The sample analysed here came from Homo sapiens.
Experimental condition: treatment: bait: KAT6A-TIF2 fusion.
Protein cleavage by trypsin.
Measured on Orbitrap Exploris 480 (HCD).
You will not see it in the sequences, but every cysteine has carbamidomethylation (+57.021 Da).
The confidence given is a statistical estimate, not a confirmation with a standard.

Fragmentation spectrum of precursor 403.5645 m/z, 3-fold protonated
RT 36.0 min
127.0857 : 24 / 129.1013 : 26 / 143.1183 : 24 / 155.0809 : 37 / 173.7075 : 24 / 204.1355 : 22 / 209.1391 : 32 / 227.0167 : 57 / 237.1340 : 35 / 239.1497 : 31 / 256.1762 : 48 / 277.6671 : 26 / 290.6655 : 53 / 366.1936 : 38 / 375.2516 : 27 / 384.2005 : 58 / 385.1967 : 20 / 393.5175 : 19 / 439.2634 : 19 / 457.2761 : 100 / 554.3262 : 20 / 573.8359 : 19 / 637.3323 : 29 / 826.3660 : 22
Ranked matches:
1. HVFLTGPPGVGK (confidence 90%)
Precursor error: +0.3 ppm
Matched intensity: 58%
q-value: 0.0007
From protein: Cancer-related nucleoside-triphosphatase (NTPCR, Q9BSD7)
Residues: 4-15
Species: Homo sapiens
Measured neutral mass: 1207.672 Da
Stretches of unproven order: H1-V2, L4-G6, P8-V10, G11-K12
Labelled peaks:
204.14 → y2
457.28 → y5
554.33 → y6
277.67 → y6²⁺
237.13 → b2
384.20 → b3
129.10 → y1-H2O
366.19 → b3-H2O
290.67 → b5-H2O²⁺
209.14 → a2
127.09 → int GP-CO
155.08 → int GP